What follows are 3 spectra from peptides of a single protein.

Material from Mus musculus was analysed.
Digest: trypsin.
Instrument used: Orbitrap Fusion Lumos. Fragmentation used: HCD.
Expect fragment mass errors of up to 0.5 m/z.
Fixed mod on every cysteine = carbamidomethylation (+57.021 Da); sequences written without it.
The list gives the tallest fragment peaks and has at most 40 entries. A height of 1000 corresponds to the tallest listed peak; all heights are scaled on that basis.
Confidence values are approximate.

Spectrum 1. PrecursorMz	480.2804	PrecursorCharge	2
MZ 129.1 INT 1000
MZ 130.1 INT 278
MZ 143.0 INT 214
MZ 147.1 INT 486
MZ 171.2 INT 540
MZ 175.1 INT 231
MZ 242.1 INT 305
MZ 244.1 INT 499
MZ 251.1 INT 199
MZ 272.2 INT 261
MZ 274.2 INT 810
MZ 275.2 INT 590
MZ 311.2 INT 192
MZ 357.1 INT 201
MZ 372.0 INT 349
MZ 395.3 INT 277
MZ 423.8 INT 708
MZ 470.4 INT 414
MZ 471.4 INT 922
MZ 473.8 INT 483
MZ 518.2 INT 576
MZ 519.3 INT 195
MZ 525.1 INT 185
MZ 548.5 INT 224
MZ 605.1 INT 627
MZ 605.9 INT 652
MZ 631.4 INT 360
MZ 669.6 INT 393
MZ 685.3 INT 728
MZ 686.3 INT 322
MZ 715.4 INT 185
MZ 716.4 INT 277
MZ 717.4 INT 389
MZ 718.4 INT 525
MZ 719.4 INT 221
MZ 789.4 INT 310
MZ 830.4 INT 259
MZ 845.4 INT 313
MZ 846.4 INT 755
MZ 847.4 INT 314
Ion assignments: 129.1 is y1-H2O, 143.0 is a2, 147.1 is y1, 171.2 is b2, 242.1 is b3, 275.2 is y2, 311.2 is b4-H2O, 395.3 is y8^2, 423.8 is y9^2, 471.4 is precursor-H2O^2, 518.2 is y5, 519.3 is y5 isotope, 631.4 is y6, 685.3 is b8, 686.3 is b8 isotope, 718.4 is y7, 719.4 is y7 isotope, 789.4 is y8, 846.4 is y9, 847.4 is y9 isotope
Leading candidate: LGASLGADKK (very strong, 99%)

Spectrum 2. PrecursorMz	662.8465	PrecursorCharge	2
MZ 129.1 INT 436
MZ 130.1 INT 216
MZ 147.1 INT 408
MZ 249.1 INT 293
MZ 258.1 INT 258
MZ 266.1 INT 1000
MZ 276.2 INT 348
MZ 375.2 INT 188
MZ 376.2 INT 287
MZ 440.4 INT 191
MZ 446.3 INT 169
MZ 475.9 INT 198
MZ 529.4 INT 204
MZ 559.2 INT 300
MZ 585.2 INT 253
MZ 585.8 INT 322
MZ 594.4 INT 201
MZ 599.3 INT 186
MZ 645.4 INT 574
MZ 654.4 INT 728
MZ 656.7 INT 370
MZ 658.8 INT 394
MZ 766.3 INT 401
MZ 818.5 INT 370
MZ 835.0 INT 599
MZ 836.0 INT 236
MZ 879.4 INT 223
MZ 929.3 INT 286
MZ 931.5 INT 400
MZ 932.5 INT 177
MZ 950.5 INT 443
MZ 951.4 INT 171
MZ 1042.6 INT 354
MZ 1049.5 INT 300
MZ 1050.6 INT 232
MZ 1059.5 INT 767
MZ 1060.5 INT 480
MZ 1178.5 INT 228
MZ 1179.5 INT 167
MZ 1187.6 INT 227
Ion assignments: 129.1 is y1-H2O, 147.1 is y1, 249.1 is b2-NH3, 258.1 is y2-H2O, 266.1 is b2, 276.2 is y2, 375.2 is y3, 376.2 is b3-H2O, 440.4 is b8^2, 446.3 is y4, 475.9 is b9^2, 559.2 is y5, 594.4 is b5 or y11^2, 766.3 is b7, 818.5 is y8, 879.4 is b8, 931.5 is y9, 932.5 is y9 isotope, 950.5 is b9, 951.4 is b9 isotope, 1042.6 is y10-NH3, 1049.5 is b10, 1050.6 is b10 isotope, 1059.5 is y10, 1060.5 is y10 isotope, 1178.5 is b11, 1179.5 is b11 isotope, 1187.6 is y11
Leading candidate: HQQLSGDLAVEK (very strong, 99%)

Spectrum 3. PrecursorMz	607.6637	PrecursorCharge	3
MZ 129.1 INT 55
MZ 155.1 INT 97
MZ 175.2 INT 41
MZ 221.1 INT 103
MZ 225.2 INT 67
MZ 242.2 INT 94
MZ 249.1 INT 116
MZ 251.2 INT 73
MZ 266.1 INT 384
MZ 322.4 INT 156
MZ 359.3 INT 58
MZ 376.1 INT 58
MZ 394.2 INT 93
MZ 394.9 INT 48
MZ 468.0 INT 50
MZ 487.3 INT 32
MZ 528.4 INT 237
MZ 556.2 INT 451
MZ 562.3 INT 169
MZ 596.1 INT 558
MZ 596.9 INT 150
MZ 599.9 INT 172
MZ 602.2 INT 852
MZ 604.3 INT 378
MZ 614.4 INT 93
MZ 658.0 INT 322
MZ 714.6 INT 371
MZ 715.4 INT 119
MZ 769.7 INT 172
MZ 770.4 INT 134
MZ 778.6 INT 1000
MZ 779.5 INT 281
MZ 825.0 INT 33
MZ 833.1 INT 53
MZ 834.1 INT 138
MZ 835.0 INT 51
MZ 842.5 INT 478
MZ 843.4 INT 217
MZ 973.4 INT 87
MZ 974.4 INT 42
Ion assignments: 175.2 is y1, 249.1 is b2-NH3, 266.1 is b2, 322.4 is y5^2, 359.3 is y3, 376.1 is b3-H2O, 394.2 is b3, 528.4 is y9^2, 562.3 is y15^3, 614.4 is y11^2, 658.0 is y12^2, 714.6 is y13^2, 769.7 is y14-H2O^2, 778.6 is y14^2, 842.5 is y15^2
Leading candidate: HQQLSGDLAVEKRPSR (very strong, 99%)

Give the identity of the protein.
Microtubule-associated serine/threonine-protein kinase 1 (Mast1, Q9R1L5).